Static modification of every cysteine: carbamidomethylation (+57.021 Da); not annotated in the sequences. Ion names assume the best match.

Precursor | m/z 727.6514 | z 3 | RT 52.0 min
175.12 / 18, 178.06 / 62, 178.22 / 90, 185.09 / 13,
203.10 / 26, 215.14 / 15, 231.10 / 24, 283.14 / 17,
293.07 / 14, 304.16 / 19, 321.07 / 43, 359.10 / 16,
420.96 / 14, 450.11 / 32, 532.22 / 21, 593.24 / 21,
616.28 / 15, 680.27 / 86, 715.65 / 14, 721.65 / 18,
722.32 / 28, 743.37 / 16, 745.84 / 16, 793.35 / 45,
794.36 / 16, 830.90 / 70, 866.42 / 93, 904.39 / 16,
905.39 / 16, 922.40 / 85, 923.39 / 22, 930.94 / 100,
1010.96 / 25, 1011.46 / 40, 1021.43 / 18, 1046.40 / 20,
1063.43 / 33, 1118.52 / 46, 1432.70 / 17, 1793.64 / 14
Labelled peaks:
  175.12 y1+ +R
  304.16 y2+ +E
  593.24 y4+ +CE
  680.27 y5+ +S
  793.35 y6+ +L
  922.40 y7+ +E
  1118.52 y9+ +PV
  745.84 y12++ +RES
  830.90 y14++ +GL
  866.42 y15++ +A
  930.94 y16++ +E
  1010.96 y17++ +C
  321.07 b2+ +CC
  450.11 b3+ +E
  1063.43 b9+
  532.22 b9++
  904.39 y7-H2O+
  1046.40 b9-NH3+
  293.07 a2+
  721.65 prec-H2O+++
  185.09 internal-SP
  905.39 y7-H2O+ 13C
  1011.46 y17++ 13C
Likeliest peptide: CCEAGLRESPVELSCEER
Confidence: near certain, 99%
Molecular formula: C85H141N27O34S3 | Theoretical neutral mass: 2179.9296 Da | Precursor mass error: +1.3 ppm | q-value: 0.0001 | Protein match: Complement C3 (LOC714514, A0A5F7ZKP5) | Residues whose order the peaks leave open: G5-L6, R7-S9, P10-V11, C15-E16

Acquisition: The sample is from Macaca mulatta. The sample: material: depleted plasma; health: cortical injury of primary motor cortex; time: 14 days after injury (before second infusion). Peptides were generated by digestion with trypsin. Data were collected with HCD fragmentation on Orbitrap Fusion Lumos.